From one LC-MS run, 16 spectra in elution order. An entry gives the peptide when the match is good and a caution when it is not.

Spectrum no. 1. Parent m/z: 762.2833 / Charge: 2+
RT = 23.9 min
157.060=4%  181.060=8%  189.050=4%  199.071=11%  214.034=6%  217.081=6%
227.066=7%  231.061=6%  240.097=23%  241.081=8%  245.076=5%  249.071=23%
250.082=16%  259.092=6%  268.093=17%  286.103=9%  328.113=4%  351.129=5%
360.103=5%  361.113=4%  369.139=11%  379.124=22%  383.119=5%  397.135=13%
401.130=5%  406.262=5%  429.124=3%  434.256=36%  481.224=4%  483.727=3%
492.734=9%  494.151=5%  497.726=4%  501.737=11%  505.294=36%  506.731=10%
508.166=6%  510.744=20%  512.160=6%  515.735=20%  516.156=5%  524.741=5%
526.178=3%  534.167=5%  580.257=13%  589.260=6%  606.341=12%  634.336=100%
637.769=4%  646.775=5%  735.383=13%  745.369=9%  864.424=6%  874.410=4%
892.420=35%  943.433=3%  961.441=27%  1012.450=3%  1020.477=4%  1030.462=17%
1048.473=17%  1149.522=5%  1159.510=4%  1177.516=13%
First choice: (tmtpro)-EAEEES(ph)SEDD [95%]
Calculated monoisotopic mass: 1522.5521 Da
Precursor mass error: -0.0 ppm
Protein match: Translation initiation factor eIF2B subunit epsilon (EIF2B5, Q13144)
Residues: 712-721
Measured neutral mass: 1522.552 Da
Peak identities:
249.071: y2
434.256: b1
505.294: b2
634.336: b3
892.420: b5
231.061: y2-H2O
360.103: y3-H2O
534.167: y5-H3PO4
745.369: b4-H2O
874.410: b5-H2O
961.441: b6-H3PO4
1048.473: b7-H3PO4
1177.516: b8-H3PO4
406.262: a1
606.341: a3
864.424: a5
199.071: int(SE-H2O)
217.081: int(SE)
227.066: int(ED-H2O)
241.081: int(EE-H2O)
245.076: int(ED)
259.092: int(EE)

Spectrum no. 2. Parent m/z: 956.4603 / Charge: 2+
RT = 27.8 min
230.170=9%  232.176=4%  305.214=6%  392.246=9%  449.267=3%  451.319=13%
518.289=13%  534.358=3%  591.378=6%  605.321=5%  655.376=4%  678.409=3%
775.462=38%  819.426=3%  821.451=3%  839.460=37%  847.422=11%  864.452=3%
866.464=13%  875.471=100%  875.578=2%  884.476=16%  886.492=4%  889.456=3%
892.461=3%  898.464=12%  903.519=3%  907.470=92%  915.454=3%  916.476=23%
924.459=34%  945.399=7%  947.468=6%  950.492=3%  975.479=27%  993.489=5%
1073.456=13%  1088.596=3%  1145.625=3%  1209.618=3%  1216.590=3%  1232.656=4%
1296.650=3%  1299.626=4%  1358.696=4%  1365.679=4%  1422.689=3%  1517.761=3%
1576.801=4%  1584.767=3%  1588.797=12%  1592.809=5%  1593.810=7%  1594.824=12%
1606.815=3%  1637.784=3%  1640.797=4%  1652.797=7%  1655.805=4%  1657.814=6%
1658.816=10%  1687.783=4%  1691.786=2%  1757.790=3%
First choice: (tmtpro)-SGS(ph)SGGQQPSGM(ox)K(tmtpro) [98%]
Calculated monoisotopic mass: 1910.9054 Da
Precursor mass error: +0.3 ppm
Protein match: MICOS complex subunit MIC25 (CHCHD6, Q9BRQ6)
Residues: 72-84
Measured neutral mass: 1910.906 Da
Peak identities:
451.319: y1
655.376: y3
839.460: y5
1209.618: y9
1296.650: y10
392.246: b1
449.267: b2
945.399: b7
1073.456: b8
534.358: y2-CH4SO
591.378: y3-CH4SO
678.409: y4-CH4SO
775.462: y5-CH4SO
821.451: y5-H2O
903.519: y6-CH4SO
950.492: y6-NH3
1088.596: y8-CH4SO
1145.625: y9-CH4SO
1232.656: y10-CH4SO
1365.679: y11-H3PO4
1422.689: y12-H3PO4
518.289: b3-H3PO4
847.422: b7-H3PO4
975.479: b8-H3PO4
1216.590: b11-H3PO4
907.470: parent-H3PO4²⁺
924.459: parent-CH4SO²⁺
305.214: intact tag

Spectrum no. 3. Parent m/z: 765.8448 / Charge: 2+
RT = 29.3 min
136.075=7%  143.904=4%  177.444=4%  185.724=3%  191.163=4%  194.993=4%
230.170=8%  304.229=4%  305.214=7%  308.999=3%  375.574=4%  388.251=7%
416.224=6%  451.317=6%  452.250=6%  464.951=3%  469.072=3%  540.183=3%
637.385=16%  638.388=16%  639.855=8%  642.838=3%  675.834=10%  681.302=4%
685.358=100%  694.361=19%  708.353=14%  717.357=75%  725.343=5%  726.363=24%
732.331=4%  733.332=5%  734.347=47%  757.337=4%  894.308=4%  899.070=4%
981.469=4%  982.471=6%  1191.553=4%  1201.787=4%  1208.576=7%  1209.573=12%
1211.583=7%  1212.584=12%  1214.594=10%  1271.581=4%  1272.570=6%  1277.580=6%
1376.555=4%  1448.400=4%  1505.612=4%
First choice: (tmtpro)-M(ox)C(cam)S(ph)DGEK(tmtpro) [90%]
Calculated monoisotopic mass: 1529.6752 Da
Precursor mass error: -0.1 ppm
Protein match: DNA repair protein complementing XP-C cells (XPC, Q01831)
Residues: 513-519
Measured neutral mass: 1529.675 Da
Peak identities:
451.317: y1
637.385: y3
452.250: b1
894.308: b4
981.469: y6-H3PO4
681.302: b3-H3PO4
757.337: parent-NH3²⁺
305.214: intact tag

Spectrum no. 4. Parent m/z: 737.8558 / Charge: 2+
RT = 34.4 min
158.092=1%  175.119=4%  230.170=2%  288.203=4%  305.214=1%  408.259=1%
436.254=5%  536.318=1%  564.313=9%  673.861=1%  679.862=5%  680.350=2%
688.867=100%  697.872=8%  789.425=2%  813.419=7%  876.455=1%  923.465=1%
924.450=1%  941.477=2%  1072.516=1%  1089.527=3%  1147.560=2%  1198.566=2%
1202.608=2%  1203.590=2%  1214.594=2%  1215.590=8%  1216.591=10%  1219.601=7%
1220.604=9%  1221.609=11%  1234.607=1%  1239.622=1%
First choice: (tmtpro)-MQPQSSGS(ph)LR [55%]; (tmtpro)-MQPQSS(ph)GSLR [40%]
Localization is not certain.
Protein match: Bridge-like lipid transfer protein family member 1 (BLTP1, Q2LD37)
Residues: 1798-1807
Measured neutral mass: 1473.697 Da
Peak identities under the best match:
175.119: y1
288.203: y2
436.254: b1
564.313: b2
789.425: b4
876.455: b5
158.092: y1-NH3
813.419: y8-H3PO4
941.477: y9-H3PO4
1089.527: b8-H3PO4
1202.608: b9-H3PO4
408.259: a1
536.318: a2
688.867: parent-H3PO4²⁺
305.214: intact tag

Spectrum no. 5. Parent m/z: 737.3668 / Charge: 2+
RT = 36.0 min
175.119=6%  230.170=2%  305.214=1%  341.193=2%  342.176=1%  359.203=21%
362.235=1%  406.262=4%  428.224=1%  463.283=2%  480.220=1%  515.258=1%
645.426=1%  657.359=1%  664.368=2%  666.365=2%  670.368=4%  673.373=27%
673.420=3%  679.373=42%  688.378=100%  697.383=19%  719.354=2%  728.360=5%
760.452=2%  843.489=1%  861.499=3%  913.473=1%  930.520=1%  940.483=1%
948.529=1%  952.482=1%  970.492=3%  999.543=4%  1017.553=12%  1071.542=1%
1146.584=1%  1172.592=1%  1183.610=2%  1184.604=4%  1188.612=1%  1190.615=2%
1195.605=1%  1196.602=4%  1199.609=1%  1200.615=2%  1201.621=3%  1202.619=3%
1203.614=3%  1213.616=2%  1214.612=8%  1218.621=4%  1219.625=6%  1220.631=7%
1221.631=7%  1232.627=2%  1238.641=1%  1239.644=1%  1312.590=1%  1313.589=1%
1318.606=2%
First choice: (tmtpro)-TGPLSTSS(ph)PSR [99%]
Calculated monoisotopic mass: 1472.7197 Da
Precursor mass error: -0.4 ppm
Protein match: Structure-specific endonuclease subunit SLX4 (SLX4, Q8IY92)
Residues: 1446-1456
Measured neutral mass: 1472.719 Da
Peak identities:
175.119: y1
359.203: y3
406.262: b1
463.283: b2
673.420: b4
760.452: b5
861.499: b6
948.529: b7
341.193: y3-H2O
342.176: y3-NH3
428.224: y4-H3PO4
515.258: y5-H3PO4
913.473: y9-H3PO4
970.492: y10-H3PO4
843.489: b6-H2O
930.520: b7-H2O
1017.553: b8-H3PO4
645.426: a4
688.378: parent-H3PO4²⁺
728.360: parent-H2O²⁺
305.214: intact tag

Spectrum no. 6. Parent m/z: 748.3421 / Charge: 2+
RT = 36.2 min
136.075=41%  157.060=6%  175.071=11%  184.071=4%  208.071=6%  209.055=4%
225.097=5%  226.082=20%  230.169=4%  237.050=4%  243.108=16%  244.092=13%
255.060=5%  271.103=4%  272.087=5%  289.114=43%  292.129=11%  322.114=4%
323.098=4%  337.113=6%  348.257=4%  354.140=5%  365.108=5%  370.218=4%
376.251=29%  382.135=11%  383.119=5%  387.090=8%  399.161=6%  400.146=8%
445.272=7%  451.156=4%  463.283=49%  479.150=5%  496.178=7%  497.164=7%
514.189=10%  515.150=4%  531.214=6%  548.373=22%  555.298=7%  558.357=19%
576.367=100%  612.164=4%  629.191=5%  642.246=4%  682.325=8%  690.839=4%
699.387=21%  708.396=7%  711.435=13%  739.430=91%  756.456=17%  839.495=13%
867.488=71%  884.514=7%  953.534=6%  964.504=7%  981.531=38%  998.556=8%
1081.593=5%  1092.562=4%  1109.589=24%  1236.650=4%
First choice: (tmtpro)-ASIYQNQNS(ph)S [80%]; (tmtpro)-ASIYQNQNSS(ph) [20%]
Localization is not certain.
Protein match: Zinc finger protein ubi-d4 (DPF2, Q92785)
Residues: 382-391
Measured neutral mass: 1494.670 Da
Peak identities under the best match:
387.090: y3
515.150: y4
629.191: y5
376.251: b1
463.283: b2
576.367: b3
739.430: b4
867.488: b5
981.531: b6
1109.589: b7
175.071: y2-H3PO4
289.114: y3-H3PO4
531.214: y5-H3PO4
612.164: y5-NH3
445.272: b2-H2O
558.357: b3-H2O
964.504: b6-NH3
1092.562: b7-NH3
348.257: a1
548.373: a3
711.435: a4
839.495: a5
953.534: a6
1081.593: a7
243.108: int(QN)
292.129: int(YQ)
136.075: immonium Y

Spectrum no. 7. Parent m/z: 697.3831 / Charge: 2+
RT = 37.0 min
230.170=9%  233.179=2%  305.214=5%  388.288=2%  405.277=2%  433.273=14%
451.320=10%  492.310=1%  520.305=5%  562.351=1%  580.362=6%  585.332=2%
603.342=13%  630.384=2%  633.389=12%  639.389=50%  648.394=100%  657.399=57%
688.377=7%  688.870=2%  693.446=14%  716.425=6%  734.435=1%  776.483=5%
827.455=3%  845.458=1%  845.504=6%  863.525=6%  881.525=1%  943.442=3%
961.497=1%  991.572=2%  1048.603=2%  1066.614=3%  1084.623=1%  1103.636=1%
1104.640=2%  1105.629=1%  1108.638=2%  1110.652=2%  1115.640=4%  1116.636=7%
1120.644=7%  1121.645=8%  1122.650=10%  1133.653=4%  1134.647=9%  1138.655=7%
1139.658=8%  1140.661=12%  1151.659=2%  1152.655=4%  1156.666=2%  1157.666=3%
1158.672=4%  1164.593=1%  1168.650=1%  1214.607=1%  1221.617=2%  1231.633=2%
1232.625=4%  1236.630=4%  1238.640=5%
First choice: (tmtpro)-GATS(ph)IEK(tmtpro) [70%]; (tmtpro)-GAST(ph)IEK(tmtpro) [15%]; (tmtpro)-GAT(ph)SIEK(tmtpro) [10%]
Measured neutral mass: 1392.752 Da
Peak identities under the best match:
451.320: y1
580.362: y2
693.446: y3
961.497: y5
433.273: b2
943.442: b6
562.351: y2-H2O
603.342: b4-H3PO4
716.425: b5-H3PO4
405.277: a2
648.394: parent-H3PO4²⁺
688.377: parent-H2O²⁺
688.870: parent-NH3²⁺
305.214: intact tag

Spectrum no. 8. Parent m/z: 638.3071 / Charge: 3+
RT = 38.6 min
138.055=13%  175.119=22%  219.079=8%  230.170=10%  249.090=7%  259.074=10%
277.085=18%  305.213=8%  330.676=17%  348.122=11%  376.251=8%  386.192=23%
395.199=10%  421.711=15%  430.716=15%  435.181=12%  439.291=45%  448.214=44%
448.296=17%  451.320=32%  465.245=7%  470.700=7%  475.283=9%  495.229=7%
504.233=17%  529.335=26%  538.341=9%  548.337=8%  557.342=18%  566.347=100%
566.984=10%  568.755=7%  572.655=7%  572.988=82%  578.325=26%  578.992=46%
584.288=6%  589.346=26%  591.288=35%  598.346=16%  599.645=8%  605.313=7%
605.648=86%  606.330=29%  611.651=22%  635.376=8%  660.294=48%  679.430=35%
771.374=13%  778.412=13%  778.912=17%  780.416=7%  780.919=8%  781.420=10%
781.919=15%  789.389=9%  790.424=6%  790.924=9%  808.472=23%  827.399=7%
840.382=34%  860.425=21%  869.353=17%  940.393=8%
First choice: (tmtpro)-C(cam)GS(ph)PTAM(ox)EIDK(tmtpro) [99%]
Calculated monoisotopic mass: 1911.8968 Da
Precursor mass error: +1.4 ppm
Protein match: Inositol-trisphosphate 3-kinase B (ITPKB, P27987)
Residues: 267-277
Measured neutral mass: 1911.899 Da
Peak identities:
451.320: y1
566.347: y2
679.430: y3
808.472: y4
465.245: b1
548.337: y2-H2O
591.288: b3-H3PO4
789.389: b5-H3PO4
869.353: b5-H2O
860.425: b6-H3PO4
940.393: b6-H2O
605.648: parent-H3PO4³⁺
348.122: int(AM(ox)E)
305.213: intact tag

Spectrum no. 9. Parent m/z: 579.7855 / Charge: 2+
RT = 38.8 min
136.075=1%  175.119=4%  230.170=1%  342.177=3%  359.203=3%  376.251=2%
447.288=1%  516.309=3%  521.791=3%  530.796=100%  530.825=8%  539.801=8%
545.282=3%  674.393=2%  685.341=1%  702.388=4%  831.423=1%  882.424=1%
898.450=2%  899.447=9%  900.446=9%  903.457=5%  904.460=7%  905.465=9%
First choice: (tmtpro)-AAS(ph)WPSR [99%]
Calculated monoisotopic mass: 1157.5555 Da
Precursor mass error: +0.8 ppm
Protein match: Copper-transporting ATPase 2 (ATP7B, P35670)
Residues: 130-136
Measured neutral mass: 1157.556 Da
Peak identities:
175.119: y1
359.203: y3
545.282: y4
376.251: b1
447.288: b2
342.177: y3-NH3
685.341: y6-H3PO4
516.309: b3-H3PO4
702.388: b4-H3PO4
530.796: parent-H3PO4²⁺

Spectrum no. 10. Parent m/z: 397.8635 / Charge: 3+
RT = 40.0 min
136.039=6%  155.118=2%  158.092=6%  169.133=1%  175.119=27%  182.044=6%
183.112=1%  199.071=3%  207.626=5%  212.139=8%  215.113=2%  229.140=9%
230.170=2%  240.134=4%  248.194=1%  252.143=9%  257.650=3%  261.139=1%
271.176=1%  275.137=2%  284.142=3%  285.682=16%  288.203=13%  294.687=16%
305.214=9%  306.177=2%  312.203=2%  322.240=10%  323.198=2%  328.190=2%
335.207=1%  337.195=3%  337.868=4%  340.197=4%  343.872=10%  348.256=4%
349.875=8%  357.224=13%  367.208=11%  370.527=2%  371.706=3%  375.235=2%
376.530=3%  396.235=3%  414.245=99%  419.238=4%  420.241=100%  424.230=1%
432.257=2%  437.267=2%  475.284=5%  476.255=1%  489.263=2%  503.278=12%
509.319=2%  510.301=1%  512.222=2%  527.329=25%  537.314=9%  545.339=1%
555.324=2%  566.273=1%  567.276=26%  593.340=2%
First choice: (tmtpro)-DM(ox)LGS(ph)LR [99%]
Calculated monoisotopic mass: 1190.5691 Da
Precursor mass error: -0.4 ppm
Protein match: Cdc42 effector protein 4 (CDC42EP4, Q9H3Q1)
Residues: 101-107
Measured neutral mass: 1190.569 Da
Peak identities:
175.119: y1
288.203: y2
512.222: y4
420.241: b1
567.276: b2
158.092: y1-NH3
271.176: y2-NH3
357.224: y3-H3PO4
414.245: y4-H3PO4
207.626: y4-H3PO4²⁺
527.329: y5-H3PO4
503.278: b2-CH4SO
376.530: parent-CH4SO³⁺
305.214: intact tag

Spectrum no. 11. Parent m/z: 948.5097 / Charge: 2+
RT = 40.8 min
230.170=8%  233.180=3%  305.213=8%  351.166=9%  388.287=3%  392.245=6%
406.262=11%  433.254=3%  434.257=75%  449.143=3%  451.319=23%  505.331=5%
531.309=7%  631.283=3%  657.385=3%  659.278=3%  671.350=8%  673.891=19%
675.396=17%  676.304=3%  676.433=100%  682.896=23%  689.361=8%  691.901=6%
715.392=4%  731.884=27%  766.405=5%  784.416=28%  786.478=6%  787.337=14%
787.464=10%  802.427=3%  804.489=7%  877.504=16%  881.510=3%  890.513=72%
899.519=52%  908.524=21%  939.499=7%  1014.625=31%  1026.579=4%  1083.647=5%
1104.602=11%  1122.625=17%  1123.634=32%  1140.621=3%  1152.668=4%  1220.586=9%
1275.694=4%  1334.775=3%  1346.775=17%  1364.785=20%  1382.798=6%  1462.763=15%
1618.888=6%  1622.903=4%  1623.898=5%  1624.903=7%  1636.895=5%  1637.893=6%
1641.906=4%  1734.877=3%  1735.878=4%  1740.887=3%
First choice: (tmtpro)-EPPSS(ph)PLQPQK(tmtpro) [99%]
Calculated monoisotopic mass: 1895.0051 Da
Precursor mass error: -0.1 ppm
Protein match: La-related protein 4B (LARP4B, Q92615)
Residues: 660-670
Measured neutral mass: 1895.005 Da
Peak identities:
451.319: y1
676.433: y3
804.489: y4
1014.625: y6
1462.763: y10
731.884: y10²⁺
434.257: b1
531.309: b2
715.392: b4
1220.586: b8
786.478: y4-H2O
787.464: y4-NH3
1083.647: y7-H3PO4
1364.785: y10-H3PO4
682.896: y10-H3PO4²⁺
784.416: b5-H3PO4
406.262: a1
899.519: parent-H3PO4²⁺
939.499: parent-H2O²⁺
449.143: int(PPSS(ph))
659.278: int(PPSS(ph)PL)
305.213: intact tag

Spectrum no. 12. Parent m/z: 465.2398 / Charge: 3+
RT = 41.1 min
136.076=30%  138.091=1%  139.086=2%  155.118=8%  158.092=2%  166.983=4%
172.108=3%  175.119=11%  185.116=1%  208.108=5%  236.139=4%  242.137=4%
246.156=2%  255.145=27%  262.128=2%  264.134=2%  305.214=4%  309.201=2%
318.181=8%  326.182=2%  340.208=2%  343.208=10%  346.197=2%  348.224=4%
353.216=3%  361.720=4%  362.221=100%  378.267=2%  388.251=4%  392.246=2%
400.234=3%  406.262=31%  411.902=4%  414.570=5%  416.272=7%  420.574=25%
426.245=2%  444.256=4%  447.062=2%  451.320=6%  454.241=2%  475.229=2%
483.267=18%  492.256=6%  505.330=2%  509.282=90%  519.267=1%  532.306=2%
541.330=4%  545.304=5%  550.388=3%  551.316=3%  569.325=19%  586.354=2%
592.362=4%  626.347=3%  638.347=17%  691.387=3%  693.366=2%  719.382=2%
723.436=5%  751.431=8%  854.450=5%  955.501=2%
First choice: (tmtpro)-TYS(ph)LTTPAR [98%]
Calculated monoisotopic mass: 1392.6975 Da
Precursor mass error: +0.1 ppm
Protein match: Insulin receptor substrate 2 (IRS2, Q9Y4H2)
Residues: 575-583
Measured neutral mass: 1392.698 Da
Peak identities:
175.119: y1
246.156: y2
343.208: y3
172.108: y3²⁺
444.256: y4
545.304: y5
406.262: b1
569.325: b2
158.092: y1-NH3
326.182: y3-NH3
426.245: y4-H2O
551.316: b2-H2O
638.347: b3-H3PO4
751.431: b4-H3PO4
378.267: a1
541.330: a2
136.076: immonium Y
305.214: intact tag

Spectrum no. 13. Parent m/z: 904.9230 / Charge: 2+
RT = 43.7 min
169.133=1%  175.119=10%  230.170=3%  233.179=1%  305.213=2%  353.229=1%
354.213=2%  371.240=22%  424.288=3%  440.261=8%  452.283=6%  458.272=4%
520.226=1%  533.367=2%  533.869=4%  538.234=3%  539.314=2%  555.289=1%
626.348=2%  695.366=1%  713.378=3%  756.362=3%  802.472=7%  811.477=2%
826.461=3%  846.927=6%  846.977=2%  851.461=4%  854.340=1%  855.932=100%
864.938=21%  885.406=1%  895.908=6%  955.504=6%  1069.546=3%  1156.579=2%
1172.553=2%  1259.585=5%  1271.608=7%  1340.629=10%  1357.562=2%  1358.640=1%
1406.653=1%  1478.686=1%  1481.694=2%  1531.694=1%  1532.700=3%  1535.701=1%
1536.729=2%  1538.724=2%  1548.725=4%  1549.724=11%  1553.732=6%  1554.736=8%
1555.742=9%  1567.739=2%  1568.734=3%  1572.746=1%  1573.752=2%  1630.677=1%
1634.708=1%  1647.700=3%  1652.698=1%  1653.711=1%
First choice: (tmtpro)-FSSSIENSDS(ph)PVR [99%]
Calculated monoisotopic mass: 1807.8314 Da
Precursor mass error: +0.0 ppm
Protein match: Supervillin (SVIL, O95425)
Residues: 911-923
Measured neutral mass: 1807.831 Da
Peak identities:
175.119: y1
371.240: y3
538.234: y4
854.340: y7
1357.562: y12
452.283: b1
539.314: b2
626.348: b3
713.378: b4
826.461: b5
955.504: b6
1069.546: b7
1156.579: b8
1271.608: b9
353.229: y3-H2O
354.213: y3-NH3
440.261: y4-H3PO4
520.226: y4-H2O
555.289: y5-H3PO4
756.362: y7-H3PO4
885.406: y8-H3PO4
1172.553: y11-H3PO4
1259.585: y12-H3PO4
695.366: b4-H2O
1340.629: b10-H3PO4
424.288: a1
855.932: parent-H3PO4²⁺
895.908: parent-H2O²⁺
305.213: intact tag

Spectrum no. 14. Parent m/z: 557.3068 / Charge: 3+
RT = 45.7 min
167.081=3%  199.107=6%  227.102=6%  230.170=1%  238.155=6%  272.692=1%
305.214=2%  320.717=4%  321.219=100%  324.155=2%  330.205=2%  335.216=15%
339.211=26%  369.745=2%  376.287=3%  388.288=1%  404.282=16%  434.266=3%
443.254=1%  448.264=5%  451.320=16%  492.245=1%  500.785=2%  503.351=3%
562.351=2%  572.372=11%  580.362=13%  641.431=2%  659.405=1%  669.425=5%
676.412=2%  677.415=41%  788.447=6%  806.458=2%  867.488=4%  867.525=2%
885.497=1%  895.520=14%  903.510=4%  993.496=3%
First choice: (tmtpro)-VVS(ph)PPEPEK(tmtpro) [99%]
Calculated monoisotopic mass: 1668.8985 Da
Precursor mass error: +0.1 ppm
Protein match: Cell cycle and apoptosis regulator protein 2 (CCAR2, Q8N163)
Residues: 567-575
Measured neutral mass: 1668.899 Da
Peak identities:
451.320: y1
580.362: y2
677.415: y3
339.211: y3²⁺
806.458: y4
903.510: y5
500.785: y6²⁺
404.282: b1
503.351: b2
993.496: b6
562.351: y2-H2O
659.405: y3-H2O
330.205: y3-H2O²⁺
788.447: y4-H2O
885.497: y5-H2O
443.254: y5-H2O²⁺
572.372: b3-H3PO4
669.425: b4-H3PO4
895.520: b6-H3PO4
376.287: a1
199.107: int(PE-CO)
227.102: int(PE)
324.155: int(PPE)
305.214: intact tag

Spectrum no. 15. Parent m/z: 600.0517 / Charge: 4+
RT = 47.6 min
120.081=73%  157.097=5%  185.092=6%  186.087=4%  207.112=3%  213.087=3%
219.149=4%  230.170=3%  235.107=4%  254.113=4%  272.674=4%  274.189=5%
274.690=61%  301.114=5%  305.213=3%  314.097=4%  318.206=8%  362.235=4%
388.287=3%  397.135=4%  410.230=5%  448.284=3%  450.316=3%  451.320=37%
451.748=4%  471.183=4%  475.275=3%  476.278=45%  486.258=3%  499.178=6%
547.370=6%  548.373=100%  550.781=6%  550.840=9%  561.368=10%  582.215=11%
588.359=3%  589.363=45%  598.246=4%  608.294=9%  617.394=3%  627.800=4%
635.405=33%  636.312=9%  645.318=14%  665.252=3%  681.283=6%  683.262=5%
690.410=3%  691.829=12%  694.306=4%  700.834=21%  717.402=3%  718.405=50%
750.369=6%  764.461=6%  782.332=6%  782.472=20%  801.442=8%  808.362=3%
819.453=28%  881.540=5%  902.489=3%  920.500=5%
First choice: (tmtpro)-GNIETTS(ph)EDGQVFSPK(tmtpro) [90%]; (tmtpro)-GNIETT(ph)SEDGQVFSPK(tmtpro) [10%]
Localization is not certain.
Calculated monoisotopic mass: 2396.1758 Da
Precursor mass error: +0.8 ppm
Protein match: Zinc finger CCCH domain-containing protein 13 (ZC3H13, Q5T200)
Residues: 980-995
Measured neutral mass: 2396.178 Da
Peak identities under the best match:
451.320: y1
548.373: y2
274.690: y2²⁺
635.405: y3
318.206: y3²⁺
782.472: y4
881.540: y5
362.235: b1
476.278: b2
589.363: b3
718.405: b4
819.453: b5
920.500: b6
617.394: y3-H2O
764.461: y4-H2O
801.442: b5-H2O
902.489: b6-H2O
448.284: a2
561.368: a3
690.410: a4
157.097: int(SP-CO)
185.092: int(SP)
186.087: int(GQ)
207.112: int(FS-CO)
235.107: int(FS)
301.114: int(DGQ)
120.081: immonium F
305.213: intact tag

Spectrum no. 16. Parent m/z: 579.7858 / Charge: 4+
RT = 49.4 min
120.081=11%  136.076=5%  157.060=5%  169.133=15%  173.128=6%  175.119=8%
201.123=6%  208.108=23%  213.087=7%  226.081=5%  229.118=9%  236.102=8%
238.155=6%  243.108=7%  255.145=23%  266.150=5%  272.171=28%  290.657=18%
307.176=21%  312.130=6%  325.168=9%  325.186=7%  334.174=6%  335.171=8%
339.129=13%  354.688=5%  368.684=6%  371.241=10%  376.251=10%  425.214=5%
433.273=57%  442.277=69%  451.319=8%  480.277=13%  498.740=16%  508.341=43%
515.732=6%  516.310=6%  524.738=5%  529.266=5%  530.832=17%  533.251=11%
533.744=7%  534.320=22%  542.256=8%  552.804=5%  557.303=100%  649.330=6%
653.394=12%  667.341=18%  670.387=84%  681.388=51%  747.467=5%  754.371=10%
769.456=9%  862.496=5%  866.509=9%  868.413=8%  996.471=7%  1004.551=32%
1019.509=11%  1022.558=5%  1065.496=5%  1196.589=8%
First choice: (tmtpro)-AGM(ox)SSNQSISS(ph)PVLDAVPR [75%]; (tmtpro)-AGM(ox)SSNQSIS(ph)SPVLDAVPR [20%]
Localization is not certain.
Protein match: Serine/arginine repetitive matrix protein 2 (SRRM2, Q9UQ35)
Residues: 1394-1412
Measured neutral mass: 2315.114 Da
Peak identities under the best match:
175.119: y1
272.171: y2
371.241: y3
442.277: y4
557.303: y5
670.387: y6
769.456: y7
866.509: y8
376.251: b1
433.273: b2
667.341: b4
754.371: b5
868.413: b6
996.471: b7
1196.589: b9
255.145: y2-NH3
1022.558: y10-H3PO4
516.310: b3-CH4SO
649.330: b4-H2O
1019.509: b8-CH4SO
1065.496: b8-H2O
173.128: int(SI-CO)
201.123: int(SI)
229.118: int(LD)
243.108: int(NQ)

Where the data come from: In terms of species, the sample is from Homo sapiens. Recorded for this sample: run type: fraction series; extract: Fe-NTA phosphopeptide enrichment; fraction: 16. Digested with trypsin. Acquired on Orbitrap Ascend with HCD.